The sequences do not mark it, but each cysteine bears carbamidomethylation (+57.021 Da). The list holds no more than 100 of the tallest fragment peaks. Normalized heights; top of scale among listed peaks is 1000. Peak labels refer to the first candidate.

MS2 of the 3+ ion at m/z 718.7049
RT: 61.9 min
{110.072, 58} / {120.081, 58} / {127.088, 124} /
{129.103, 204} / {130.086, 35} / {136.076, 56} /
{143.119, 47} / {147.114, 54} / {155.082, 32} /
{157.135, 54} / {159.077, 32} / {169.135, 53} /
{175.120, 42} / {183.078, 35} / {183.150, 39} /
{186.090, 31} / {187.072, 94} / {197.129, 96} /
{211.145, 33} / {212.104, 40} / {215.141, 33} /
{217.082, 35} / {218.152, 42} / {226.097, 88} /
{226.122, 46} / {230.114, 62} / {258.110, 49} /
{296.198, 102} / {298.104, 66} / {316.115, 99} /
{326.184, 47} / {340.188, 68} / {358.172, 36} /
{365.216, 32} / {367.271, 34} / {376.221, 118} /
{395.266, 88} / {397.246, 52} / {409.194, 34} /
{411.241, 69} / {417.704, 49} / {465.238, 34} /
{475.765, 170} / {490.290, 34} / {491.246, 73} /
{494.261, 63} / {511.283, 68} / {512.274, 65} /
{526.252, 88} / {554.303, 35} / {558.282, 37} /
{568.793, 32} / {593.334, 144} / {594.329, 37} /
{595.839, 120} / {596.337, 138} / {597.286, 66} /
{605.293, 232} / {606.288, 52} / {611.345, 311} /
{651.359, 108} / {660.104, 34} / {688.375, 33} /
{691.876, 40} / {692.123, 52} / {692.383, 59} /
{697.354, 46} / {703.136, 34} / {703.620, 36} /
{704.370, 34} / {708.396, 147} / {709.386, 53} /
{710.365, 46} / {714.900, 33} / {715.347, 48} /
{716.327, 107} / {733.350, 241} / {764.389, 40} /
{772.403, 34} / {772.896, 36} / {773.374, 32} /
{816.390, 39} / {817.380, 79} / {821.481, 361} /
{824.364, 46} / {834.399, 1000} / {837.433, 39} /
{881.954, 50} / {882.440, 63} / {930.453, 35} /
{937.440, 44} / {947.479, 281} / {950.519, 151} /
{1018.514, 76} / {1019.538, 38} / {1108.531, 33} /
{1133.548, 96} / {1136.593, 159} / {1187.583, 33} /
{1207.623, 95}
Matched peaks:
mz,ion
129.103,y1-H2O
130.086,y1-NH3
147.114,y1
159.077,internal GT
169.135,a2
183.150,internal PI-CO
187.072,internal AD
197.129,b2
211.145,internal PI
212.104,internal TQ-H2O
215.141,internal IT
217.082,internal SE
218.152,y2
230.114,internal TQ
258.110,internal ADA
296.198,b3
298.104,internal EAD-H2O
316.115,internal EAD
340.188,internal EPI
358.172,y7-H2O(2+)
367.271,a4
376.221,y4
395.266,b4
409.194,y8-NH3(2+)
417.704,y8(2+)
465.238,y9-H2O(2+)
491.246,y5
512.274,internal PVVSE
526.252,internal PIEAD
593.334,b6-H2O
597.286,internal PIEADA
605.293,y6
611.345,b6
708.396,b7
715.347,y7-H2O
716.327,y7-NH3
733.350,y7
816.390,y8-H2O
817.380,y8-NH3
821.481,b8
834.399,y8
930.453,y9-NH3
947.479,y9
950.519,b9
1018.514,y10
1133.548,y11
1136.593,b11
1207.623,b12
Candidate: VPVVSEPIEADAITQNDGTAK
Assignment confidence: 0.95
Next best: none in contention
Modifications: none; Molecular formula: C92H152N24O35; Error: +3.6 ppm; Intensity explained: 67%; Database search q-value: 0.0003; Source protein: Complement C3 (C3, A0ABM5FQH8); Order not shown by the fragments: V1-P2, S5-E6, G18-T19

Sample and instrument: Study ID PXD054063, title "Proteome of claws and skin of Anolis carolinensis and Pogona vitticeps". Species in the dataset: Anolis carolinensis and Pogona vitticeps. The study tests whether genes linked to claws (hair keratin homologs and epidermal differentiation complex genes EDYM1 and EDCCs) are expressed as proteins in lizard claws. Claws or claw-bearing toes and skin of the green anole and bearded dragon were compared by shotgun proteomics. Recorded for this sample: material: back skin. The proteins had been digested by trypsin. Instrument: Orbitrap Exploris 480; fragmentation: HCD.